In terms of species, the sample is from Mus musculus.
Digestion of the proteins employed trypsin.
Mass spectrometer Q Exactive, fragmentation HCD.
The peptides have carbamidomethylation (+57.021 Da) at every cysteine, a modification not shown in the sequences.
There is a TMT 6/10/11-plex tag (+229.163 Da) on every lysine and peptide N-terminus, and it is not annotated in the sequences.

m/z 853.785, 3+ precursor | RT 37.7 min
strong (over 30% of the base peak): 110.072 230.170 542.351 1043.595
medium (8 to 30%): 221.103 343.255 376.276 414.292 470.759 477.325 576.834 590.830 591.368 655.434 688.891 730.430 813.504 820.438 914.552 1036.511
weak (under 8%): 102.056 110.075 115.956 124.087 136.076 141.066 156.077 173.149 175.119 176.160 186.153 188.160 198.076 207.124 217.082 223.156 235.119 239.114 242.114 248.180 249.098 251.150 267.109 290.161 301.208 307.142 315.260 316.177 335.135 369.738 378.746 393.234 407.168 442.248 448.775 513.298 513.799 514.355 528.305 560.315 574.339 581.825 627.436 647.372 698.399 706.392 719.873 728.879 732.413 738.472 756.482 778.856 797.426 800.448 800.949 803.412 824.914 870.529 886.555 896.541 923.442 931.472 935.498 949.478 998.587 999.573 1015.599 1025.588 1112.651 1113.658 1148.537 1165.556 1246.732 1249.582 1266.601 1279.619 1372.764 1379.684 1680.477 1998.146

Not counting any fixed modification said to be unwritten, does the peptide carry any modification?
The answer is no.

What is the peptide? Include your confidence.
#1 LAQITGTEHLTESENDNTK 0.99

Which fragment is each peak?
imm. E at 102.056, imm. H at 110.072, int. ES at 217.082, int. HL-CO at 223.156, cleaved tag at 230.170, int. EH-CO at 239.114, int. EH-H2O at 249.098, int. HL at 251.150, int. EH at 267.109, a1 at 315.260, b1 at 343.255, y1 at 376.276, b2 at 414.292, y2 at 477.325, a3 at 514.355, b3 at 542.351, y3-NH3 at 574.339, b9-H2O 2+ at 581.825, b9 2+ at 590.830, y3 at 591.368, a4 at 627.436, b10 2+ at 647.372, b4 at 655.434, b11-H2O 2+ at 688.891, y4 at 706.392, b5-H2O at 738.472, b5 at 756.482, b13-NH3 2+ at 797.426, y5-NH3 at 803.412, b6 at 813.504, y5 at 820.438, a7 at 886.555, b7-H2O at 896.541, b7 at 914.552, y6-H2O at 931.472, y6 at 949.478, a8 at 1015.599, b8-H2O at 1025.588, y7 at 1036.511, b8 at 1043.595, y8-NH3 at 1148.537, y8 at 1165.556, y9-NH3 at 1249.582, y9 at 1266.601, y10 at 1379.684

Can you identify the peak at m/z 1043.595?
Ion: b8. m/z: 1043.595. Corresponds to the first 8 residues (LAQITGTE), charge 1+.